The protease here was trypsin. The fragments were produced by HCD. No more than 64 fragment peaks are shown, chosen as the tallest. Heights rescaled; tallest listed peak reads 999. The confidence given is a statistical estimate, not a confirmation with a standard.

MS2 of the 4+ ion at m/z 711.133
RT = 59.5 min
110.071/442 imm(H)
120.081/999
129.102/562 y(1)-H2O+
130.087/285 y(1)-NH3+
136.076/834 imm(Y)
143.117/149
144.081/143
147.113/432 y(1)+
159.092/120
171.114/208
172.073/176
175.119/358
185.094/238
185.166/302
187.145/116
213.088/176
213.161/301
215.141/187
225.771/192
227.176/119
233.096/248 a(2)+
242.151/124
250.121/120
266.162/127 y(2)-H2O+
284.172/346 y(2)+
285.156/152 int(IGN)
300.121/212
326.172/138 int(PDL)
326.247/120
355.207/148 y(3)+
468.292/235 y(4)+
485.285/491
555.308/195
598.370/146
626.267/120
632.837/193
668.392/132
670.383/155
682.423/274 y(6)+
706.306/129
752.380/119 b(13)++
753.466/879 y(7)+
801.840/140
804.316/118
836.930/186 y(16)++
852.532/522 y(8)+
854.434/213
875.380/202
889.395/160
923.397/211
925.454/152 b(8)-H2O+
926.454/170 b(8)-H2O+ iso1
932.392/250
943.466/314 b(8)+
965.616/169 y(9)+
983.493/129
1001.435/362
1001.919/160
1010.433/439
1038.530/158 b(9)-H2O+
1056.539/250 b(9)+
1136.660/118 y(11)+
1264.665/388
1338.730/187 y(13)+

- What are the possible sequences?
  EMQTKPDLIIGNYSDGNLVATLLAHK
Confidence in the match: 90%

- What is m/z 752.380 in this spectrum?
  m/z 752.380 corresponds to b(13)++, i.e. the first 13 residues (EMQTKPDLIIGNY), charge 2+.

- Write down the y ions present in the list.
  y1, y2, y3, y4, y6, y7, y8, y9, y11, y13 and y16.

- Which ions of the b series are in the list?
  b8, b9 and b13.